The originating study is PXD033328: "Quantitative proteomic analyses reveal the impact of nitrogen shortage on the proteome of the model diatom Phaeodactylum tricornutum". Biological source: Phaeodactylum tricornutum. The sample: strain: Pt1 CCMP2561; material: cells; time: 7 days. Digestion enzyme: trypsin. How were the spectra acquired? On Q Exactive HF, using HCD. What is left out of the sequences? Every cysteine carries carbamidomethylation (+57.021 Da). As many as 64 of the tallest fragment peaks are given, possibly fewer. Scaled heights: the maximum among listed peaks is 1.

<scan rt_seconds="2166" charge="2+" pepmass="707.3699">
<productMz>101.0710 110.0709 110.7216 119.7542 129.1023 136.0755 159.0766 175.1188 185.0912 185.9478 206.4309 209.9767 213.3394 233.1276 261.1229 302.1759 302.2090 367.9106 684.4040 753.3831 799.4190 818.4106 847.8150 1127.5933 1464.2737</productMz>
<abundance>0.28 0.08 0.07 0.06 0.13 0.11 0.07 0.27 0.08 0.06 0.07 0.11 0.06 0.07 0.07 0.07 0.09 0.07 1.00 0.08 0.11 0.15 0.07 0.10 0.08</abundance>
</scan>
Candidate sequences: {"TGQSQLDPAVIER": "90%"}
Monoisotopic mass: 1412.7260 Da | Explained intensity: 51% | Bonds covered: 4 of 12 | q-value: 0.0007 | Source protein: Uncharacterized protein (PTTT1_LOCUS15413, A0A8J9TA02) | Location: 40-52 | Taxon: Phaeodactylum tricornutum | Stretches of unproven order: T1-G2, S4-D7, P8-E12
Annotation: 175.1188 -> y1; 684.4040 -> y6; 1127.5933 -> y10; 159.0766 -> b2; 101.0710 -> Q immonium